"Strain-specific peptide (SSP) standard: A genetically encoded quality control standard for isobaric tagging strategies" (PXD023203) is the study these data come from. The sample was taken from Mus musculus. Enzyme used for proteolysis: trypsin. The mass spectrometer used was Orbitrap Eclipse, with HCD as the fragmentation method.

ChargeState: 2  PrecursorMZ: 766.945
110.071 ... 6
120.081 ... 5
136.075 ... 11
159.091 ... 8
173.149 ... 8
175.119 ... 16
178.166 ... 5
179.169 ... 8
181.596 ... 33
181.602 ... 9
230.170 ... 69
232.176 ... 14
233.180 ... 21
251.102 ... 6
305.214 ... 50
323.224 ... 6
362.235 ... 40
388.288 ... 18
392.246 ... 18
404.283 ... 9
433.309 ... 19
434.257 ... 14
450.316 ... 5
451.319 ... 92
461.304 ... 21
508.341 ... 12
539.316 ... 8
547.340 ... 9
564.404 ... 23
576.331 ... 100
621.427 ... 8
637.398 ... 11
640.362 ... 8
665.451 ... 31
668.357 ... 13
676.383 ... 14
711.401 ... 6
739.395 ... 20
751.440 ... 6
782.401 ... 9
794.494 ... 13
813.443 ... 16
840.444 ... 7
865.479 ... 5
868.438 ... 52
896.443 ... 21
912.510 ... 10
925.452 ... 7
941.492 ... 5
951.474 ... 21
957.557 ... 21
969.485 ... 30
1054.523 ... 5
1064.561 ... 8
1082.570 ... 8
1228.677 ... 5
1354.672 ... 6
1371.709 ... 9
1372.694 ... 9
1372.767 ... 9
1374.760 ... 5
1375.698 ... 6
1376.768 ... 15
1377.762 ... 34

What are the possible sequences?
(tmtpro)-GVDYETLK(tmtpro) (99%)

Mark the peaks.
136.075 → Y immonium
305.214 → tag ion
362.235 → b1
433.309 → a2
451.319 → y1
461.304 → b2
564.404 → y2
576.331 → b3
665.451 → y3
711.401 → a4
739.395 → b4
794.494 → y4
840.444 → a5
868.438 → b5
941.492 → a6
951.474 → b6-H2O
957.557 → y5
969.485 → b6
1064.561 → b7-H2O
1082.570 → b7

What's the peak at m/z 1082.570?
The ion b7 gives the peak at m/z 1082.570; it corresponds to the first 7 residues (GVDYETL), charge 1+.